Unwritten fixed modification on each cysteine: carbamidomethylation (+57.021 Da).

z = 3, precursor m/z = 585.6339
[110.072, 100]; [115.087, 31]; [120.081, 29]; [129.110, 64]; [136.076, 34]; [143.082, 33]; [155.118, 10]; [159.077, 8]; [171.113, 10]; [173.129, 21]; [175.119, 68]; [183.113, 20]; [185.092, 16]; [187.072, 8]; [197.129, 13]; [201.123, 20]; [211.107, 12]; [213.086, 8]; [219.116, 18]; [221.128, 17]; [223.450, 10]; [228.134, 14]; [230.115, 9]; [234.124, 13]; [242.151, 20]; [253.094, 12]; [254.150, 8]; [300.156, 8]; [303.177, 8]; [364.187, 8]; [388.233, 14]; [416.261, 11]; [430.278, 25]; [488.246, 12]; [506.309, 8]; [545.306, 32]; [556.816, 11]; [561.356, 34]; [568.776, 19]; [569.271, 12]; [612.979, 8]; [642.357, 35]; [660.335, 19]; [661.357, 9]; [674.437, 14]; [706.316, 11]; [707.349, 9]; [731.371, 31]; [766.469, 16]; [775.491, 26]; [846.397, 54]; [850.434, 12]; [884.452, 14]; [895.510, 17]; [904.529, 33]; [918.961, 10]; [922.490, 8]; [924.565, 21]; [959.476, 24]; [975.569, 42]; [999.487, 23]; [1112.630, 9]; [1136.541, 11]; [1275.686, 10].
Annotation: 110.072: imm. H, 115.087: a2, 136.076: imm. Y, 143.082: b2, 175.119: y1, 230.115: b3, 364.187: SIY internal, 430.278: y4, 488.246: b5-H2O, 545.306: y5, 568.776: y10 2+, 642.357: y6, 884.452: y8, 999.487: b9, 1136.541: y10
Matches: {"AASIYLHDQNPDAALR": 0.99}
Modifications: none
Bond coverage: 9 of 15
Taxon: Homo sapiens
Observed mass: 1753.880 Da
Specificity: one end was not made by the enzyme
Residues the ladder does not order: I4-L6, H7-D8, A13-L15

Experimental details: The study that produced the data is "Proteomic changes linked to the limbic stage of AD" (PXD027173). Sample species: Homo sapiens. Experimental condition: material: brain tissue, entorhinal cortex; clinical group: Alzheimer's disease (Braak stage III-IV); extract: NAS-d3 chemical acetylation, unenriched peptides (global proteome and acetylome). Peptides were generated by digestion with trypsin. The instrument in this experiment was Q Exactive HF; ions were fragmented by HCD.